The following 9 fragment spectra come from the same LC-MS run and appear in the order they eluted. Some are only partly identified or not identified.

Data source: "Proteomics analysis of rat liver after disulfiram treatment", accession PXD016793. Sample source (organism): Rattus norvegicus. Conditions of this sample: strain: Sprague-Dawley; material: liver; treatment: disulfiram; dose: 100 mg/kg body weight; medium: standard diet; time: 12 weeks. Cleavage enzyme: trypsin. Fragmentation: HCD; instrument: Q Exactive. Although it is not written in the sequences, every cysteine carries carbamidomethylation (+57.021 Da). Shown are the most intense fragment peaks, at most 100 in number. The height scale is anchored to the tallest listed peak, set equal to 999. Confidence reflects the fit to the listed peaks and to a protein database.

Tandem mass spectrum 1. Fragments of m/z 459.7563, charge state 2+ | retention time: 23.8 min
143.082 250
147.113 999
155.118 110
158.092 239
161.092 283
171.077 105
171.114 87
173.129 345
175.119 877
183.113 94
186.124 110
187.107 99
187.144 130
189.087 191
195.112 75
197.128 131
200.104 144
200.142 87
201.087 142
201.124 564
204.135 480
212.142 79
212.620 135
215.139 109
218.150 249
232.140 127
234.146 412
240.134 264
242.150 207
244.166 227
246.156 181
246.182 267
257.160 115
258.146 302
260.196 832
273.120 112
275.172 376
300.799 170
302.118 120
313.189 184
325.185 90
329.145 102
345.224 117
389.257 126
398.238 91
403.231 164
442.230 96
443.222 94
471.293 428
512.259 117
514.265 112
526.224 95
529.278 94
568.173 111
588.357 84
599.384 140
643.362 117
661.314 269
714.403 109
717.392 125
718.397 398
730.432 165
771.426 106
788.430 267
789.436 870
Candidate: unidentified
Measured neutral mass: 917.498 Da

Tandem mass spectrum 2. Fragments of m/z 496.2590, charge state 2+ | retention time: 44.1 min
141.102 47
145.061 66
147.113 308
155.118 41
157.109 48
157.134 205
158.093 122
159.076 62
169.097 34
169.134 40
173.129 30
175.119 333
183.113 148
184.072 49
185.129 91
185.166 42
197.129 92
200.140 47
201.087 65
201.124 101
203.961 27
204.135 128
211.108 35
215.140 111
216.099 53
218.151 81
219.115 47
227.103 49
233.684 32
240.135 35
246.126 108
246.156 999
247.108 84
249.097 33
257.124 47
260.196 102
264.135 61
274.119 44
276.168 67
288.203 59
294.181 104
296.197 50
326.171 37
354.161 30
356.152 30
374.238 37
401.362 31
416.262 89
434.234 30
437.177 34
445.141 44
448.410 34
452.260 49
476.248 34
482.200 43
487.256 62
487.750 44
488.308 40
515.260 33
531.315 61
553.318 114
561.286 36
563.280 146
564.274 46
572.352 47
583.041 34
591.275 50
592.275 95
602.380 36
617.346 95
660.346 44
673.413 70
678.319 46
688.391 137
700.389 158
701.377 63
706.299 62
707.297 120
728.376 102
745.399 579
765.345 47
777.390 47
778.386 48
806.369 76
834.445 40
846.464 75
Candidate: no confident match
Measured neutral mass: 990.503 Da

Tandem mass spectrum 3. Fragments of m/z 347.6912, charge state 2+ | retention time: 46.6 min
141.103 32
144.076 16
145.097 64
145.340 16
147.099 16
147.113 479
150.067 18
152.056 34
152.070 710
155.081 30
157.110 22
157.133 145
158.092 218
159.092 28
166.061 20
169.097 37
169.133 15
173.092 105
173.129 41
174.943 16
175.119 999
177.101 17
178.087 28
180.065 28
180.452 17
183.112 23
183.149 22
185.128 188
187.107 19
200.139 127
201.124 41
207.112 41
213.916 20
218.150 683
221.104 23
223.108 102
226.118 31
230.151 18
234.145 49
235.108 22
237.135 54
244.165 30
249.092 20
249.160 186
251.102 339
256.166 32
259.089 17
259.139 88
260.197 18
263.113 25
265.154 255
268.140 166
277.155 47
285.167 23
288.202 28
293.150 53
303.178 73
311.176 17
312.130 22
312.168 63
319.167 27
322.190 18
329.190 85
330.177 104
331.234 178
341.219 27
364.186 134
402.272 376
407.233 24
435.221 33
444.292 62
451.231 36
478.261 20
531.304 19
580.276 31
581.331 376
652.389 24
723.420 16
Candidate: no confident match
Measured neutral mass: 693.368 Da

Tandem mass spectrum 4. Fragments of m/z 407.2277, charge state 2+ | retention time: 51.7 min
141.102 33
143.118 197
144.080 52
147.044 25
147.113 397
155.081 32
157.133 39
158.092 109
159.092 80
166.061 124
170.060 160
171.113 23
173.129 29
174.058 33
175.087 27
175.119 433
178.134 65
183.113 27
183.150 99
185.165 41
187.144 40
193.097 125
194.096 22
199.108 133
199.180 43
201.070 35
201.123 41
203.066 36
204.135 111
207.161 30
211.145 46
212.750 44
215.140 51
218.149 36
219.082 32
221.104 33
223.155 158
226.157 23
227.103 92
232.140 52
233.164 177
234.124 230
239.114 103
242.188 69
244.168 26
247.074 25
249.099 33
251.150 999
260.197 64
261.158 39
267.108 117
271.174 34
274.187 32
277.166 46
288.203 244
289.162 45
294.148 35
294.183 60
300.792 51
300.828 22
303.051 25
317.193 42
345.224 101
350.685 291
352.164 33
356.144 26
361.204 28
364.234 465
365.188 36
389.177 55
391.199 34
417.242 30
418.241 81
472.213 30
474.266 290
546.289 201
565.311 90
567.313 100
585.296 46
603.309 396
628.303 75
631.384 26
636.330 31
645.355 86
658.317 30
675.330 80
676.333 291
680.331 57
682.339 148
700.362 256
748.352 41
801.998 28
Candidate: LPEELGR (probable)
Calculated mass: 812.4392 Da
Mass error: +2.0 ppm
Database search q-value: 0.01
Measured neutral mass: 812.441 Da
What each peak is: [(175.119, "y1"), (603.309, "y5"), (350.685, "y6++"), (474.266, "y4"), (700.362, "y6"), (158.092, "y1-NH3"), (345.224, "y3"), (183.150, "a2"), (232.140, "y2"), (211.145, "b2"), (585.296, "y5-H2O"), (356.144, "int(PEE)")]

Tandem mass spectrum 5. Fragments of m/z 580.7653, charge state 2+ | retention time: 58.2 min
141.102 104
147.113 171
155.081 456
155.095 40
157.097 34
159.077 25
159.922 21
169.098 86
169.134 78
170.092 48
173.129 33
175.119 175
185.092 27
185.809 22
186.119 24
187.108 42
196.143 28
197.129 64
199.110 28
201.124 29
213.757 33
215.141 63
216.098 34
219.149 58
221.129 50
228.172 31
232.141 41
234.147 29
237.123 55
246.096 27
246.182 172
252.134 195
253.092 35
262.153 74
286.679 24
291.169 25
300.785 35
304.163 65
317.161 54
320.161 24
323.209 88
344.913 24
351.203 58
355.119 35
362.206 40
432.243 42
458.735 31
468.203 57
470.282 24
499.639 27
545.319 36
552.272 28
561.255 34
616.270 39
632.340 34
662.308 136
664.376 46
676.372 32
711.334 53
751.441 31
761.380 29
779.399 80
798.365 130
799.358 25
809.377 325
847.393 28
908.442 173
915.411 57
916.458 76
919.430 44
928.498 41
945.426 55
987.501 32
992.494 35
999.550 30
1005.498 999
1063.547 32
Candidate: GGTFSDSFAGSK (probable)
Calculated mass: 1159.5146 Da
Mass error: +1.3 ppm
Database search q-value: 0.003
Measured neutral mass: 1159.516 Da
What each peak is: [(147.113, "y1"), (798.365, "y8"), (945.426, "y9"), (711.334, "y7"), (362.206, "y4"), (216.098, "b3"), (234.147, "y2"), (291.169, "y3")]
Another precursor seems to contribute: GPPVFTQEER (2+), giving b2 155.081, y1 175.119, b3 252.134, y2 304.163, b4 351.203, y5 662.308, y6 809.377, y8 1005.498

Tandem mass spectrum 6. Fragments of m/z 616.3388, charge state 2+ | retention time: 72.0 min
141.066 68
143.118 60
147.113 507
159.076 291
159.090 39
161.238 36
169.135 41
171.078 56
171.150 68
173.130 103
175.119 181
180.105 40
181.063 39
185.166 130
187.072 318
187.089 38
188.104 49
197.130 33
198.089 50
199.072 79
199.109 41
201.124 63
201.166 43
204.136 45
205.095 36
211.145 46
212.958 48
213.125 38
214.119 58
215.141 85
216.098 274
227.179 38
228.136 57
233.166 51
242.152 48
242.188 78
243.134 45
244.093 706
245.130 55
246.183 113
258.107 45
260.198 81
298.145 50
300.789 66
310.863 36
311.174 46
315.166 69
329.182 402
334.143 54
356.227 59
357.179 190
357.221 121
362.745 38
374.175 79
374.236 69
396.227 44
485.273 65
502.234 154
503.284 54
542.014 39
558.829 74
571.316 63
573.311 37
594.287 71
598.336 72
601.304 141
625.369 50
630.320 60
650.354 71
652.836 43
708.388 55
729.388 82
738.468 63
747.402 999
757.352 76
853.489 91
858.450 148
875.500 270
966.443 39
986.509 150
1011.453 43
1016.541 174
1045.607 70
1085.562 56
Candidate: unidentified
Measured neutral mass: 1230.663 Da

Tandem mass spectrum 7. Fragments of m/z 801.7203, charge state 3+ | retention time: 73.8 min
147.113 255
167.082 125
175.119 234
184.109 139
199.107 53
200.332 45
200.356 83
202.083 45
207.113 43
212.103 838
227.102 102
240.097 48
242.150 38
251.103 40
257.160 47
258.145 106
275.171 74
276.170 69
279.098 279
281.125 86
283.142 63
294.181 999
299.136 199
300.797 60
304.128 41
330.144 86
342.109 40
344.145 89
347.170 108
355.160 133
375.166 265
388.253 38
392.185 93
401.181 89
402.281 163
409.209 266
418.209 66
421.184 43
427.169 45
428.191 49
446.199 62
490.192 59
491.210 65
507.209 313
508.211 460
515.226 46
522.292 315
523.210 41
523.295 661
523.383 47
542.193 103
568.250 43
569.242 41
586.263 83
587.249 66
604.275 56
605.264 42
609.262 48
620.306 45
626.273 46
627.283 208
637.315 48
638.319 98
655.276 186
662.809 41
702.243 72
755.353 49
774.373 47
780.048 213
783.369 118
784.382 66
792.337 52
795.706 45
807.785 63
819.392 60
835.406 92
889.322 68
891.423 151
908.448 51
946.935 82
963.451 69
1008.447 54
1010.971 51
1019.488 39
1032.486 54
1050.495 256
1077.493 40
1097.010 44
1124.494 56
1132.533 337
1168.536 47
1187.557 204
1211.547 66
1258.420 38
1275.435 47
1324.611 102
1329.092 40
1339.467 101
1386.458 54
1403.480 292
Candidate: none found
Measured neutral mass: 2402.139 Da

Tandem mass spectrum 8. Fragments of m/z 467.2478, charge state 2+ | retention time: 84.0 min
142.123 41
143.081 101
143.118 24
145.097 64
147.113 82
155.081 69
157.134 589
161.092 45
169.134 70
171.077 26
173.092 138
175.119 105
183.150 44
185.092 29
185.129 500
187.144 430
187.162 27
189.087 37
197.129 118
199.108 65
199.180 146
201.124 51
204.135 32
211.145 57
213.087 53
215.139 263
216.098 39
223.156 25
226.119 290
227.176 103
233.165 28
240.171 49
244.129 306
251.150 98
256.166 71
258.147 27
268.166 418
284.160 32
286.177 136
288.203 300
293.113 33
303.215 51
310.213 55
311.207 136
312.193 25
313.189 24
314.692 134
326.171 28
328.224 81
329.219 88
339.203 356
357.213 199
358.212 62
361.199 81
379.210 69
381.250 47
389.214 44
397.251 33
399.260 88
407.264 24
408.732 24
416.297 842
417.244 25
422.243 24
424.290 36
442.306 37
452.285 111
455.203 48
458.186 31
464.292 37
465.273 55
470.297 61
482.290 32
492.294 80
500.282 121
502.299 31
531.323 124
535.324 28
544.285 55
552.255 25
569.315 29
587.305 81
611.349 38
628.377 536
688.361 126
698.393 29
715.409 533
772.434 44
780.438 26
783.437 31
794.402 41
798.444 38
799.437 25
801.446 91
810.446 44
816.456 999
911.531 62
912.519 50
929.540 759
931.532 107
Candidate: M[Oxidation]ASKPDLR (possible)
Measured neutral mass: 932.481 Da
What each peak is: [(628.377, "y5"), (715.409, "y6"), (288.203, "y2"), (314.692, "y5++"), (500.282, "y4"), (175.119, "y1"), (155.081, "b2-CH4SO"), (358.212, "y6++"), (611.349, "y5-NH3")]
Another precursor seems to contribute: HLQIIYEINQK (3+), giving y1 147.113, b2 251.150, b3 379.210, y3 389.214, b4 492.294, y4 502.299, y6 794.402

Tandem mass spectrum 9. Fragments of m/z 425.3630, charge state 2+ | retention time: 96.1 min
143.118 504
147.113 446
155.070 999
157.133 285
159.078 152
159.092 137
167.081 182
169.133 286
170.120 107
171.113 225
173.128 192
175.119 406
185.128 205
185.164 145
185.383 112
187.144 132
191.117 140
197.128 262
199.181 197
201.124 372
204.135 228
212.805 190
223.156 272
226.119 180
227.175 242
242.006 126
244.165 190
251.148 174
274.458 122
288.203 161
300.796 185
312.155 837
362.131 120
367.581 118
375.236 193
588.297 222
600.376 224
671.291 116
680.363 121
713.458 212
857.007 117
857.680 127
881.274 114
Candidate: none found
Measured neutral mass: 848.711 Da